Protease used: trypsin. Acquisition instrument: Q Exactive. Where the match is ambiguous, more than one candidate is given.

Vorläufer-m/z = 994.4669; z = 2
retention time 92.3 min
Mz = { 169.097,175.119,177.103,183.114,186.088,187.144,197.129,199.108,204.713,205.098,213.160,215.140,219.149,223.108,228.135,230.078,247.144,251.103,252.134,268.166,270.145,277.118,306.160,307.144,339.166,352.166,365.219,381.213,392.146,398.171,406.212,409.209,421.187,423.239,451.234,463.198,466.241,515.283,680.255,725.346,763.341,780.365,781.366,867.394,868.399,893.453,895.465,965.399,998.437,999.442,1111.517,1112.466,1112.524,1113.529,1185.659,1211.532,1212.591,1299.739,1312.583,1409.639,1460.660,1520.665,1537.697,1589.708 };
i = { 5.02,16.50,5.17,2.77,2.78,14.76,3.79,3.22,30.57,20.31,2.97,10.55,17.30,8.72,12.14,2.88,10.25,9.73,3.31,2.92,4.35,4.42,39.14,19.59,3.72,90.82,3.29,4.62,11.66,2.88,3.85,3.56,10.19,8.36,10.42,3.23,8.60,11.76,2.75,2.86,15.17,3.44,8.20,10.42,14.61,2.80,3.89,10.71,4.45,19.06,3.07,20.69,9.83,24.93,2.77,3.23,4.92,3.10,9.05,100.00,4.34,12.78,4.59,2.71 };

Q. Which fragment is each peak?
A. y12 at 1409.639; b3 at 352.166; y2 at 306.160; y9 at 1112.466; b2 at 205.098; int FV-CO at 219.149; y1 at 175.119; y6 at 763.341; y13-NH3 at 1520.665; int VQ at 228.135; y8 at 965.399; b4 at 451.234; int FV at 247.144; y3 at 421.187; y11 at 1312.583; a4 at 423.239; a2 at 177.103; y13 at 1537.697; y10 at 1211.532; int PT at 199.108

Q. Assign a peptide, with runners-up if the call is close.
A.
* GFFVQPTVFSDVQDDMR	99%